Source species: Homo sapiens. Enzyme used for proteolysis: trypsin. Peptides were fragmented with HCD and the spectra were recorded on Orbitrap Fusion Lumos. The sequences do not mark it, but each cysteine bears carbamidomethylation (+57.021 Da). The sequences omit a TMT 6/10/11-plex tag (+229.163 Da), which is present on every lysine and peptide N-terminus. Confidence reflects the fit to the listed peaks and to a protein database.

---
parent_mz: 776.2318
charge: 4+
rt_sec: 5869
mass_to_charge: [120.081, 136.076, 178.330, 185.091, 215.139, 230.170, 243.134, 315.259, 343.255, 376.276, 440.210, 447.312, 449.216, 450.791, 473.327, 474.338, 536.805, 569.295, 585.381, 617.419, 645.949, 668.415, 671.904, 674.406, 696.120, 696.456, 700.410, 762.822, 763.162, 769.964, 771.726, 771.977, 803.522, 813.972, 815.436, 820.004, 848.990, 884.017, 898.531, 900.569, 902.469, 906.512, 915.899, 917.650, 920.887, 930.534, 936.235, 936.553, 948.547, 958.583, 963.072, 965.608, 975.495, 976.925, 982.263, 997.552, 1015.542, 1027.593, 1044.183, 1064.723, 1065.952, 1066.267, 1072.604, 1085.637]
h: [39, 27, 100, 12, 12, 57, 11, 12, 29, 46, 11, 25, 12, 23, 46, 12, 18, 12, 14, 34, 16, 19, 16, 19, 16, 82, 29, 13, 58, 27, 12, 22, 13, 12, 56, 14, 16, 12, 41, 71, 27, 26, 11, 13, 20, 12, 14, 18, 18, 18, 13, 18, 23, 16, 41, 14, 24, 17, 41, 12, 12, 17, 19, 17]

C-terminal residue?
Lysine (K).

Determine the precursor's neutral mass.
Computed: 3100.898 Da. Method: (m/z − 1.00728) × 4.

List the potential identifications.
ILEDN(+0.98)SIPQVKDIIFAIKK, probability 99%

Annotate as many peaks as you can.
  696.456 y12+++
  763.162 y14+++
  230.170 intact tag
  815.436 b5
  376.276 y1
  1044.183 y12++
  120.081 Imm-F
  343.255 b1
  700.410 b4
  902.469 b6
  906.512 b12++
  1015.542 b7
  771.977 precursor-NH3++++
  645.949 y7++
  585.381 b3
  917.650 y4
  771.726 precursor-H2O++++
  1064.723 y5
  315.259 a1

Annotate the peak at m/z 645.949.
m/z 645.949: y7++, the last 7 residues (IIFAIKK), charge 2+.

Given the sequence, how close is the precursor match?
Expected m/z 776.2304; deviation +1.9 ppm.

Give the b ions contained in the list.
b1, b3, b4, b5, b6, b7 and b12.

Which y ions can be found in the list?
y1, y4, y5, y7, y12 and y14.